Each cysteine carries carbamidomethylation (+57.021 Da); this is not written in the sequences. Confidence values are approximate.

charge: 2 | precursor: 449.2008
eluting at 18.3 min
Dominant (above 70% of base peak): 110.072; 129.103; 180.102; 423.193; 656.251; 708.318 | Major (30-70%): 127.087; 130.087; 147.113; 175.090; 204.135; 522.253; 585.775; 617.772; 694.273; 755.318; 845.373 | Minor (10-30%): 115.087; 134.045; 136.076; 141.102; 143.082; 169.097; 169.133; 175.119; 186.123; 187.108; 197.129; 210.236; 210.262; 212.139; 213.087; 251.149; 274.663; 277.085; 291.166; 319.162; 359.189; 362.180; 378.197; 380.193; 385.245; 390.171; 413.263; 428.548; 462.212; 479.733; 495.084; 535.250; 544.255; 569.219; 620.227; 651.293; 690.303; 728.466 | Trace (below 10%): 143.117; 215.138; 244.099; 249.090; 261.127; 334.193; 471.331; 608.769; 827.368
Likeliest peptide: AAVSSM[Oxidation]CR 0.90
Modifications: oxidation on M6
Chemical formula: C33H60N12O13S2
Calculated monoisotopic mass: 896.3844 Da
Error: +2.9 ppm
Intensity explained: 12%
Cleavages seen: 4 of 7
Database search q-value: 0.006
Taxon: Homo sapiens
Measured neutral mass: 896.387 Da
Residues the ladder does not order: S5-C7
Assignments:
- a2+, 115.087
- b2+, 143.082
- y1+, 175.119
- y4+, 569.219
- y5+, 656.251
- y6+, 755.318
Further peaks fit a co-eluting peptide: LM[Oxidation]ELHGEGSSSGK (3+), giving y1+ 147.113, y2+ 204.135, b2+ 261.127, y3+ 291.166, y4+ 378.197, b3+ 390.171, y6+ 522.253, y7+ 651.293, y8+ 708.318, y9+ 845.373

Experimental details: organism=Homo sapiens. Proteolysis was carried out with trypsin. Mass spectrometer: LTQ Orbitrap. Fragmentation method: HCD.